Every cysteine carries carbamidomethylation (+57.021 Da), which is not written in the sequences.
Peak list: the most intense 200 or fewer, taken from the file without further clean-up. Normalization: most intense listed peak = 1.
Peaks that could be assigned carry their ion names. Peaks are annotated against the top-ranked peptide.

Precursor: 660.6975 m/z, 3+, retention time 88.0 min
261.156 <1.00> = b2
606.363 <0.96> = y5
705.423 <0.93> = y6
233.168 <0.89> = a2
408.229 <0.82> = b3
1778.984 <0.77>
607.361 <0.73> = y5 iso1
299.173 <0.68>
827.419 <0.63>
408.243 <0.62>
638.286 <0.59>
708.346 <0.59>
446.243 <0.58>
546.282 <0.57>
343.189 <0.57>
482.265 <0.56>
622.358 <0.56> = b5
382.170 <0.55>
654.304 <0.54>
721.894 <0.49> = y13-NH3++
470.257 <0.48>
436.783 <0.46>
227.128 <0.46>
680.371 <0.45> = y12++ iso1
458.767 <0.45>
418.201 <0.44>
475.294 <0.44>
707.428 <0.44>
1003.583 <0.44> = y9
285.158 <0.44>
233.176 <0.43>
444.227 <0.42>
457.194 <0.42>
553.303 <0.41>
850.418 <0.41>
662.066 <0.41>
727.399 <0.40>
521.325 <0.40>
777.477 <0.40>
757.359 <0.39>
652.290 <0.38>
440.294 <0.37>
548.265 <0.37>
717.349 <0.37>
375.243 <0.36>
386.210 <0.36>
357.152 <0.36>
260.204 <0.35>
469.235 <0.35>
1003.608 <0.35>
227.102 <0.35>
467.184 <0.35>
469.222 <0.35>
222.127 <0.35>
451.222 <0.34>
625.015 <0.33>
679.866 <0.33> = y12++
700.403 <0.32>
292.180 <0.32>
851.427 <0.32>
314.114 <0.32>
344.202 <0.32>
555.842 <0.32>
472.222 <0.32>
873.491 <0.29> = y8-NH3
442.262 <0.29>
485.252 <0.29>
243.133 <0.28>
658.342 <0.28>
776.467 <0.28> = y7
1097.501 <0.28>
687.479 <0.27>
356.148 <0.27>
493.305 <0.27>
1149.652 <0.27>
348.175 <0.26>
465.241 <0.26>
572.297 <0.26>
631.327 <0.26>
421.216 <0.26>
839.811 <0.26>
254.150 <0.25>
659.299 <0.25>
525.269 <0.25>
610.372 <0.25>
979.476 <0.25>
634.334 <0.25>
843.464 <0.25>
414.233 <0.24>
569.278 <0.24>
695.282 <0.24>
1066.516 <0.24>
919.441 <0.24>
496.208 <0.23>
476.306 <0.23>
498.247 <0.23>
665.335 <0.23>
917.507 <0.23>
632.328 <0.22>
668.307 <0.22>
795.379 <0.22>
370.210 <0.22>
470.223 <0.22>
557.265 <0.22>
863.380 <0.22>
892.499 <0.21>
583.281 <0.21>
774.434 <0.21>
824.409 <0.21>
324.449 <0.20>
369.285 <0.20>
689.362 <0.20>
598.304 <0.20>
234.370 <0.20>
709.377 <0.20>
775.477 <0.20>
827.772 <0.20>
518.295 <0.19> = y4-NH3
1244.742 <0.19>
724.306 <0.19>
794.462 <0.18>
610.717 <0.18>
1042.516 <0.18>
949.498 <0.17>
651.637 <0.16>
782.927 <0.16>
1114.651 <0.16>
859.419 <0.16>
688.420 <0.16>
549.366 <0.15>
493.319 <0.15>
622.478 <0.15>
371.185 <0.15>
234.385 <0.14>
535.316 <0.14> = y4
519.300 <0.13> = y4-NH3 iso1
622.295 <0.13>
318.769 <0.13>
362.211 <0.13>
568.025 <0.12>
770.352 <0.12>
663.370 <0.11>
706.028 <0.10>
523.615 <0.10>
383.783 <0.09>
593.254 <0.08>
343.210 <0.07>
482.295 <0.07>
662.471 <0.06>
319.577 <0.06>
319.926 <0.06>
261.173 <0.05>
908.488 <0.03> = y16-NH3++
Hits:
* FIFITPEELNAVAQFIK (confidence 0.90)
Modifications: none; Molecular formula: C96H146N20O25; Calculated monoisotopic mass: 1979.0768 Da; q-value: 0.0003; Measured neutral mass: 1979.071 Da

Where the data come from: Experimental condition: extract: PBS wash with protease inhibitors. Peptides were generated by digestion with trypsin. Spectra from timsTOF Pro.